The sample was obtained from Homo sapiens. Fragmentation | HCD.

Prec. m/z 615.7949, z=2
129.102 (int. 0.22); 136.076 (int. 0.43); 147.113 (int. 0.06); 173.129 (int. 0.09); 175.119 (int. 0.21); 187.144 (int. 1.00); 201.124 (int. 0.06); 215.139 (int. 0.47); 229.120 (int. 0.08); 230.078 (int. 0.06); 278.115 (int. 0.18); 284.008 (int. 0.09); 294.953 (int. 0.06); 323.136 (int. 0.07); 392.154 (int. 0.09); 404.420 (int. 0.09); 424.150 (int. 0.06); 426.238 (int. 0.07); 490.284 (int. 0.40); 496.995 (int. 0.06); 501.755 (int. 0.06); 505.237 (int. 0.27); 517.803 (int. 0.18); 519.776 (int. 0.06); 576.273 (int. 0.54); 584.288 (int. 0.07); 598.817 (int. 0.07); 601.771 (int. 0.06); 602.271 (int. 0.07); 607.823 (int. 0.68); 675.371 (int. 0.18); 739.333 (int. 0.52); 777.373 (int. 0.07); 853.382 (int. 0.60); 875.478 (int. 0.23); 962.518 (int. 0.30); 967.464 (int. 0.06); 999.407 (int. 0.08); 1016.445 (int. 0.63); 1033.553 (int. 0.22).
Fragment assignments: 175.119: y1 +R, 505.237: y4 +SNQ(+0.98), 576.273: y5 +A, 739.333: y6 +Y, 853.382: y7 +N, 1016.445: y8 +Y, 215.139: b2 +TL, 187.144: a2, 278.115: YN internal, 136.076: Imm-Y
Rank 1: TLYNYASNQ(+0.98)R
Probability correct: 70%
Other candidates: TLYNYASN(+0.98)QR (prob. 20%)
The peaks do not settle the modification site.
Observed mass: 1229.575 Da